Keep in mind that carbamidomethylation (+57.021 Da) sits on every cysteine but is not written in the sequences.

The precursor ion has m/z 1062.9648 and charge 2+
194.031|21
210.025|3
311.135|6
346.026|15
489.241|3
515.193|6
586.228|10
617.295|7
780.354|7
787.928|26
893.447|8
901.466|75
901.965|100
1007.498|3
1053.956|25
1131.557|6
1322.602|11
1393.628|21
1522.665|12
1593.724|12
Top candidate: QGSMQAEADEANLYQAENR
Confidence in the match: 99%
Mods: none | Chemical formula: C85H133N27O35S | Precursor mass error: -1.3 ppm | Share of listed intensity explained: 33% | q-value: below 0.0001 | Protein match: LPS-assembly protein LptD (lptD, A5VXJ8) | Protein's organism: Pseudomonas putida | Precursor neutral mass: 2123.915 Da | Order not fixed by the main ion series: Q1-Q5, D9-A11, A16-R19
Ion assignments:
prec-18^2: 1053.96
y12: 1393.63
y13: 1522.67
y14: 1593.72
y11: 1322.60
b6-17: 586.23
y7: 893.45
y6: 780.35
y5: 617.30
b5-17: 515.19
y4: 489.24
y8: 1007.50

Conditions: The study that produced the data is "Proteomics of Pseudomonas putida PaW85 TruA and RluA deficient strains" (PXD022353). The sample originates from Pseudomonas putida KT2440. Sample details: strain: PaW85 (KT2440 isogenic); material: whole cells; genotype: rluA deletion; medium: M9 glucose + casamino acids; time: mid-log phase. Digestion enzyme: trypsin. MS used: LTQ Orbitrap XL.